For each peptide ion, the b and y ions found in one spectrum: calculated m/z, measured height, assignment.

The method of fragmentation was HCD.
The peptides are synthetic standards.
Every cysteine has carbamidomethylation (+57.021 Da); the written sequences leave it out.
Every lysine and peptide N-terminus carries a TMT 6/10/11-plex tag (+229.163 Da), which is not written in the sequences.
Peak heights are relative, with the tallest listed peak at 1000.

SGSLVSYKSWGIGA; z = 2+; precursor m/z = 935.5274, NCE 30
317.2022, 200 <b1>
374.2237, 100 <b2>
461.2557, 230 <b3>
503.2613, 40 <y5>
574.3398, 320 <b4>
640.8843, 420 <b8 2+>
673.4082, 460 <b5>
684.4004, 360 <b9 2+>
760.4402, 170 <b6>
777.4401, 490 <b10 2+>
805.9507, 950 <b11 2+>
862.4928, 1000 <b12 2+>
891.0035, 270 <b13 2+>
923.5035, 90 <b7>
947.5512, 160 <y7>
1110.6145, 90 <y8>
1197.6465, 200 <y9>
1280.7615, 30 <b8>
1296.7150, 110 <y10>
1553.8728, 40 <b10>

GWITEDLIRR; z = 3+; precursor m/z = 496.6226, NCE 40
166.1137, 10 <y2 2+>
175.1190, 950 <y1>
222.6557, 40 <y3 2+>
279.1977, 730 <y4 2+>
287.1917, 340 <b1>
331.2201, 60 <y2>
336.7112, 170 <y5 2+>
401.2325, 50 <y6 2+>
444.3041, 70 <y3>
451.7563, 70 <y7 2+>
473.2710, 1000 <b2>
508.2984, 50 <y8 2+>
557.3882, 100 <y4>
586.3550, 410 <b3>
601.3380, 40 <y9 2+>
657.3744, 50 <b9 2+>
672.4152, 60 <y5>
687.4027, 140 <b4>
801.4577, 30 <y6>
816.4453, 70 <b5>
902.5054, 60 <y7>
931.4723, 280 <b6>
1015.5895, 20 <y8>
1044.5563, 40 <b7>
1157.6404, 20 <b8>

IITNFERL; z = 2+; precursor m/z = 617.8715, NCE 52
132.1019, 50 <y1>
288.2030, 270 <y2>
343.2543, 1000 <b1>
417.2456, 30 <y3>
456.3383, 530 <b2>
557.3860, 460 <b3>
564.3140, 40 <y4>
671.4290, 320 <b4>
678.3569, 50 <y5>
779.4046, 80 <y6>
892.4887, 30 <y7>

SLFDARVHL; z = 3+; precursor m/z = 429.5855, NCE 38
132.1019, 180 <y1>
269.1608, 170 <y2>
298.1874, 270 <y5 2+>
317.2022, 580 <b1>
368.2292, 40 <y3>
430.2863, 550 <b2>
460.2636, 1000 <b6 2+>
509.7978, 80 <b7 2+>
524.3303, 30 <y4>
577.3547, 130 <b3>
578.3273, 110 <b8 2+>
595.3674, 130 <y5>
692.3817, 640 <b4>
710.3944, 110 <y6>
763.4188, 80 <b5>
857.4628, 40 <y7>
970.5469, 20 <y8>

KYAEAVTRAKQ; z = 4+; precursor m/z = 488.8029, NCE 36
147.0764, 217 <y1>
294.2177, 348 <b1 2+>
366.2399, 43 <y4 2+>
375.7494, 217 <b2 2+>
411.2679, 217 <b3 2+>
459.9467, 174 <b8 3+>
475.7892, 696 <b4 2+>
501.8165, 522 <y7 2+>
504.3343, 304 <y2>
511.3078, 1000 <b5 2+>
560.8420, 391 <b6 2+>
566.3378, 304 <y8 2+>
601.8564, 217 <y9 2+>
611.3658, 130 <b7 2+>
683.3880, 348 <y10 2+>

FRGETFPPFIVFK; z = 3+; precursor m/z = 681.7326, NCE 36
360.2055, 70 <b4 2+>
376.2757, 420 <y1>
410.7294, 100 <b5 2+>
484.2636, 370 <b6 2+>
490.3125, 50 <y6 2+>
523.3442, 1000 <y2>
532.7900, 980 <b7 2+>
538.8389, 460 <y7 2+>
581.3163, 400 <b8 2+>
622.4125, 920 <y3>
654.8505, 680 <b9 2+>
711.3926, 260 <b10 2+>
719.4038, 50 <b4>
735.4966, 410 <y4>
760.9268, 80 <b11 2+>
820.4515, 100 <b5>
834.4610, 10 <b12 2+>
882.5651, 240 <y5>
967.5199, 460 <b6>
979.6178, 440 <y6>
1064.5726, 20 <b7>
1076.6705, 100 <y7>
1308.6938, 170 <b9>
1421.7778, 40 <b10>
1520.8463, 10 <b11>

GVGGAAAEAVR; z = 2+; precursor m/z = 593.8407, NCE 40
175.1190, 1000 <y1>
274.1874, 70 <y2>
287.1917, 210 <b1>
345.2245, 210 <y3>
386.2601, 80 <b2>
474.2671, 30 <y4>
500.3030, 50 <b4>
545.3042, 50 <y5>
571.3401, 190 <b5>
642.3773, 300 <b6>
713.4144, 260 <b7>
801.4213, 160 <y9>
842.4570, 280 <b8>
900.4897, 50 <y10>
913.4941, 150 <b9>